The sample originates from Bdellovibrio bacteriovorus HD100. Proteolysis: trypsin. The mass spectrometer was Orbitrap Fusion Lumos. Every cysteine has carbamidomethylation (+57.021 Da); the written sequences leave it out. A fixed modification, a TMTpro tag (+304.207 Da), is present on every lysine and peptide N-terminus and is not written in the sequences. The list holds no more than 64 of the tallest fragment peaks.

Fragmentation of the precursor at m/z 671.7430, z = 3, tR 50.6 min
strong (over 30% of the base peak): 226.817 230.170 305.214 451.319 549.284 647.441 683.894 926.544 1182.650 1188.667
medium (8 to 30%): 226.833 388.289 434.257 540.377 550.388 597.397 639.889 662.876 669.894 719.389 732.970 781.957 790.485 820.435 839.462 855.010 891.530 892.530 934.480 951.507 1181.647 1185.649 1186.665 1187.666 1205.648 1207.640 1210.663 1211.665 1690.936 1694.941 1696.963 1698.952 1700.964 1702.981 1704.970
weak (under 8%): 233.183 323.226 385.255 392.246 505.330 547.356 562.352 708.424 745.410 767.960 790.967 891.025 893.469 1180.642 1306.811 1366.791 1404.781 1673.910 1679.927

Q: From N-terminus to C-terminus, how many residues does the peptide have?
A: Residues: 10.

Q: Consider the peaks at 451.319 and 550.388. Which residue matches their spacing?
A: gap=99.069; residue=valine (V); residue mass=99.068

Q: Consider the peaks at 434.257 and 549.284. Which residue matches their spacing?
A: The step is 115.027; aspartate (D) has residue mass 115.027 and matches it.

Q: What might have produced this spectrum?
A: EDGLTNKPVK [secure]

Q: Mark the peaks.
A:
305.214: cleaved tag
434.257: b(1)
451.319: y(1)
540.377: y(4)++
549.284: b(2)
550.388: y(2)
597.397: y(5)++
647.441: y(3)
683.894: b(7)++
719.389: b(4)
732.970: y(8)++
781.957: b(9)++
790.485: y(9)++
820.435: b(5)
934.480: b(6)
1366.791: b(7)